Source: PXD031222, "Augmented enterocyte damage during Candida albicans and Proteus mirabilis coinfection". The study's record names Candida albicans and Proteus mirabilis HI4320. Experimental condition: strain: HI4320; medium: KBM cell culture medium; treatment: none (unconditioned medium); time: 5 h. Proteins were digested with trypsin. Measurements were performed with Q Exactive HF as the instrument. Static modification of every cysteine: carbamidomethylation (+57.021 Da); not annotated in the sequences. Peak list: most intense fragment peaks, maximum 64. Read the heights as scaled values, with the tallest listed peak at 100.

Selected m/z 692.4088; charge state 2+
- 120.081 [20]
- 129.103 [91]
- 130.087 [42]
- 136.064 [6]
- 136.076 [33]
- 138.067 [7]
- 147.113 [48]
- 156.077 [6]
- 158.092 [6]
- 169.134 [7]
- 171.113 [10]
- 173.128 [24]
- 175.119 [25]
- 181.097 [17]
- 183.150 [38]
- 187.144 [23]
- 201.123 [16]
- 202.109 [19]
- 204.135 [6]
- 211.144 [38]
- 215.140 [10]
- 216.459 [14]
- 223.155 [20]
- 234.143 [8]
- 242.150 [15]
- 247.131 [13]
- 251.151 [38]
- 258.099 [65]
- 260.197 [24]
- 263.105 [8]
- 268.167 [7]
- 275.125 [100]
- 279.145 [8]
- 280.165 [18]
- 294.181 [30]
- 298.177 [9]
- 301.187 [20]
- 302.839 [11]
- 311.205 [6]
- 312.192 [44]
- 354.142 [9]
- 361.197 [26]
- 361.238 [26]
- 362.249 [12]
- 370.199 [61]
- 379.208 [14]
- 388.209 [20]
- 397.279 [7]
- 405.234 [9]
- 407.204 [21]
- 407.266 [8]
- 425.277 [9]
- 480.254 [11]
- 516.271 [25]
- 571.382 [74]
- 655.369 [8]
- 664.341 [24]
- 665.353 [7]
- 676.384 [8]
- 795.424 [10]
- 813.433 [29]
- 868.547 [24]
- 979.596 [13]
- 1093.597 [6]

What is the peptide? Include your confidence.
1. HHLQPTVPITLK [almost certain, 99%]

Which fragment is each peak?
y1 147.113 | y2 260.197 | y3 361.238 | y5 571.382 | y8 868.547 | b2 275.125 | b3 388.209 | b4 516.271 | b7 813.433 | y1-H2O 129.103 | y1-NH3 130.087 | y9-NH3 979.596 | b3-H2O 370.199 | b7-H2O 795.424 | a2 247.131 | internal PTV-H2O 280.165 | internal PIT-H2O 294.181 | internal PTV 298.177 | internal PIT 312.192 | internal HLQ 379.208 | internal PITL 425.277

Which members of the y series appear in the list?
y1, y2, y3, y5 and y8.